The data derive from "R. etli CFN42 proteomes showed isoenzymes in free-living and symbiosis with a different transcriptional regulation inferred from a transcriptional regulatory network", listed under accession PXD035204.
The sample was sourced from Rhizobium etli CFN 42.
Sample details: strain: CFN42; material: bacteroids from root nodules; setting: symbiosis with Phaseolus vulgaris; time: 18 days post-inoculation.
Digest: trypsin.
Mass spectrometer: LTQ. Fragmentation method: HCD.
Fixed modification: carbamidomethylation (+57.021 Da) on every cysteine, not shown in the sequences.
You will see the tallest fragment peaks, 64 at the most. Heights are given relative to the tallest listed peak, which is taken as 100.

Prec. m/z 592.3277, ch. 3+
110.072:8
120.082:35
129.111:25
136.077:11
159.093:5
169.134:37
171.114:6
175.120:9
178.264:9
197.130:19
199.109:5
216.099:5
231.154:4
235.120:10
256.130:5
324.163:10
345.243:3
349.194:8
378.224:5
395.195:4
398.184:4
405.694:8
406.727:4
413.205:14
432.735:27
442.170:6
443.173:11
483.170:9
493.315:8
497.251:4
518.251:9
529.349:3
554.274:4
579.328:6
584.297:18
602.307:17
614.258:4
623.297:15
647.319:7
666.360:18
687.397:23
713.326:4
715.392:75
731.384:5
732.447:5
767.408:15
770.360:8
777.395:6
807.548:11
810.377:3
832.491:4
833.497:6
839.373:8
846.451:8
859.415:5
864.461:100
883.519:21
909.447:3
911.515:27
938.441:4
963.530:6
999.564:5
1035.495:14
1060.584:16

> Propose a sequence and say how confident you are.
RGGFPSLPVPTSGLSFR (prob. 99%)

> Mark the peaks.
ion	m/z
imm(F)	120.082
int(PV-CO)	169.134
int(GL)	171.114
y1	175.120
int(PV)	197.130
int(PT)	199.109
b7-H2O 2+	349.194
b8 2+	406.727
y8 2+	432.735
y5	579.328
b6-H2O	584.297
b6	602.307
y6	666.360
a7	687.397
b7	715.392
y7	767.408
y8-H2O	846.451
y8	864.461
a9	883.519
b9	911.515
y9	963.530
y10	1060.584

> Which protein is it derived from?
Glycosyltransferase protein (pssF, Q2K5A0), residues 139 to 155.

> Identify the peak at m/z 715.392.
The ion b7 gives the peak at m/z 715.392; it corresponds to the first 7 residues (RGGFPSL), charge 1+.

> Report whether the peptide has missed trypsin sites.
Yes; the enzyme missed 1, after R1.

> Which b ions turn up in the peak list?
b6, b7, b8 and b9.